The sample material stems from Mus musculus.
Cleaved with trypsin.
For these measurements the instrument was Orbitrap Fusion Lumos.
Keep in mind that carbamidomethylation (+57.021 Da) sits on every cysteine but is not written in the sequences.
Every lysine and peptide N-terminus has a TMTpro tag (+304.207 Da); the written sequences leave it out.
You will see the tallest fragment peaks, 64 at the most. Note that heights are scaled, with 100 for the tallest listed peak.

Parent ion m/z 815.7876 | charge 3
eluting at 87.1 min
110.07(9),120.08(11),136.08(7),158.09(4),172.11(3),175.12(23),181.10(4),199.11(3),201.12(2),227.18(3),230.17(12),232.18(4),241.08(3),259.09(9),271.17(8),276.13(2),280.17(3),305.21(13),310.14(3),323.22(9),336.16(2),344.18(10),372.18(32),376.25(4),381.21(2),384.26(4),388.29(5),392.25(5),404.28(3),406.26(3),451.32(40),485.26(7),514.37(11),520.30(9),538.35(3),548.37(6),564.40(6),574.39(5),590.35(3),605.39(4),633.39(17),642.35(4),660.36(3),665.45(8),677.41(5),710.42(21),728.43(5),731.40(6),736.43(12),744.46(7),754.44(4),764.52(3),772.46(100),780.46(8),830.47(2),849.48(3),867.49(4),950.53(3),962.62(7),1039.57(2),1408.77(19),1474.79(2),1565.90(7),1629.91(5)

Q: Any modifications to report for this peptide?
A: No, nothing to report.

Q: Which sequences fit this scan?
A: SQIFSTASDNQPTVTIK (0.99)

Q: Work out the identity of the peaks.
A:
  120.08 imm F
  305.21 intact tag
  336.16 int(FST)
  392.25 b1
  451.32 y1
  520.30 b2
  564.40 y2
  605.39 a3
  633.39 b3
  665.45 y3
  764.52 y4
  780.46 b4
  849.48 b5-18
  867.49 b5
  950.53 b6-18
  962.62 y6
  1039.57 b7

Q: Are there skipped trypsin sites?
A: None were missed.

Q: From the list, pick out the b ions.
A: b1, b2, b3, b4, b5 and b7.

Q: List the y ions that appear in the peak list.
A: y1, y2, y3, y4 and y6.

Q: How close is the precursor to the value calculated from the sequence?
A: A theoretical m/z of 815.7875 puts the error at +0.1 ppm.